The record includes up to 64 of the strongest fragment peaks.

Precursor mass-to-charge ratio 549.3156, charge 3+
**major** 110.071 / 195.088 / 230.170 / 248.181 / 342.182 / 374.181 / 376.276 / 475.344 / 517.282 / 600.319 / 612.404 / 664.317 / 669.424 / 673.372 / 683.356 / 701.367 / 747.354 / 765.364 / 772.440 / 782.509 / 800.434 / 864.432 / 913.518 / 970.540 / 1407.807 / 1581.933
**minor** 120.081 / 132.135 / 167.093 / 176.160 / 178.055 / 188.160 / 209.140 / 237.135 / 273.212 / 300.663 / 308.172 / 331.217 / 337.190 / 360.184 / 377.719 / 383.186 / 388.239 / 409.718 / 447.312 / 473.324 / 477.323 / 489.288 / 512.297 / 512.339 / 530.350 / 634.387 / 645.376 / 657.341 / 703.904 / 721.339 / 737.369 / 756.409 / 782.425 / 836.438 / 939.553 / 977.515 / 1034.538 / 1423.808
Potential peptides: {"[TMT6plex]-TGEM[Oxidation]TVLGHVK[TMT6plex]": "99%"}
Chemical formula: C66[13C]8H126N16[15N]2O21S; Monoisotopic mass: 1644.9275 Da; Error: -1.5 ppm; Intensity explained: 76%; Source protein: DNA-directed RNA polymerase III subunit RPC4 (POLR3D, P05423); Taxon: Homo sapiens; Precursor neutral mass: 1644.925 Da; Stretches of unproven order: none
Fragment matches: 110.071 imm. H | 167.093 GH-CO internal | 195.088 GH internal | 209.140 HV-CO internal | 230.170 cleaved tag | 237.135 HV internal | 308.172 LGH internal | 331.217 b1 | 376.276 y1 | 388.239 b2 | 475.344 y2 | 489.288 a3 | 517.282 b3 | 600.319 b4-CH4SO | 612.404 y3 | 664.317 b4 | 669.424 y4 | 701.367 b5-CH4SO | 737.369 a5 | 747.354 b5-H2O | 765.364 b5 | 782.509 y5 | 800.434 b6-CH4SO | 836.438 a6 | 864.432 b6 | 913.518 b7-CH4SO | 970.540 b8-CH4SO | 977.515 b7 | 1034.538 b8

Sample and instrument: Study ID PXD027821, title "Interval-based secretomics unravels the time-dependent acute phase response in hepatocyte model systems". Sample organism: Homo sapiens. Experimental condition: material: secretome (cell culture supernatant). Proteins were digested with trypsin. The instrument in this experiment was Q Exactive.